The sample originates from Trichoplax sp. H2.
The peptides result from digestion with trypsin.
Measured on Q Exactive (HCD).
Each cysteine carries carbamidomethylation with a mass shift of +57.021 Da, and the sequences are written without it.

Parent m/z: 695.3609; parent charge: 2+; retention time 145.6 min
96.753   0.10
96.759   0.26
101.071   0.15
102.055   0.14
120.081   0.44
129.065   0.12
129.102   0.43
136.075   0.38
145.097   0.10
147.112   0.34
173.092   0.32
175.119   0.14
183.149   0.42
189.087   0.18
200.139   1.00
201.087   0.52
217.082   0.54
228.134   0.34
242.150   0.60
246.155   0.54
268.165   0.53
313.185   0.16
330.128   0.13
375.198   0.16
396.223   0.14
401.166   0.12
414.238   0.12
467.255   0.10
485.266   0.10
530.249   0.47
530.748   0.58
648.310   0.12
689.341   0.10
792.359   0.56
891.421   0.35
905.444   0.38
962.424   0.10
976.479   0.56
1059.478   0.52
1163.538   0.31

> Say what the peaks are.
ion	m/z
y1 +K	147.112
y3 +NN	375.198
y5 +CL	648.310
y7 +GS	792.359
y8 +L	905.444
y9 +A	976.479
b2 +AT	173.092
b4 +LQ	414.238
b5 +A	485.266
y1-H2O	129.102
b3-H2O	268.165
b4-H2O	396.223
b5-H2O	467.255
a2	145.097
int(ALG)	242.150
int(LQA)	313.185
immonium Q	101.071

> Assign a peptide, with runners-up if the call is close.
ATLQALGSCLNNK (confidence 99%)

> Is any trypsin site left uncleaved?
No missed cleavages.

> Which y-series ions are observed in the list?
y1, y3, y5, y7, y8 and y9.

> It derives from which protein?
Serine hydroxymethyltransferase (TRIADDRAFT_20682, B3RMG8, Trichoplax adhaerens), residues 49 to 61.